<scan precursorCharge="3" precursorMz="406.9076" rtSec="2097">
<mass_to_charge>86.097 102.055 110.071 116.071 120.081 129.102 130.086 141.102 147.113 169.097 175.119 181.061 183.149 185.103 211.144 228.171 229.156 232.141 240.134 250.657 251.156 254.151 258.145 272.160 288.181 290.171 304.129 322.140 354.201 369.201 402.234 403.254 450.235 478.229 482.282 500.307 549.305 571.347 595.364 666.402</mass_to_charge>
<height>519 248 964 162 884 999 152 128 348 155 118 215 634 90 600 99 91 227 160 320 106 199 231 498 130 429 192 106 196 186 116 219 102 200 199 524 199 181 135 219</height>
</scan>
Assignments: y1 at 147.113, y2 at 290.171, y3 at 403.254, y4 at 500.307, y4(2+) at 250.657, y5 at 571.347, b2 at 228.171, b4 at 402.234, b5 at 549.305, y1-H2O at 129.102, y1-NH3 at 130.086, y2-H2O at 272.160, b2-NH3 at 211.144, internal-AP-CO at 141.102, internal-AP at 169.097, internal-SSF-H2O at 304.129, internal-SSF at 322.140, internal-PLE[Methyl] at 354.201, internal-KSSF at 450.235, Imm-L/I at 86.097, Imm-F at 120.081
Proposed sequence: VKSSFVAPLE[Methyl]K, good
Mods: methylation on E10 | Elemental formula: C57H95N13O16 | Mass error: -0.8 ppm | Bond coverage: 8 of 10 | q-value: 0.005 | Neutral mass: 1217.701 Da

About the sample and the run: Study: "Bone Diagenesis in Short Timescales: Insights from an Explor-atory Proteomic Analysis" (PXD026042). The analysed material came from Rattus rattus. Sample conditions: material: limb bone; extract: acid-insoluble guanidine hydrochloride extract. The proteins underwent trypsin digestion. Measurements were performed with Q Exactive HF as the instrument.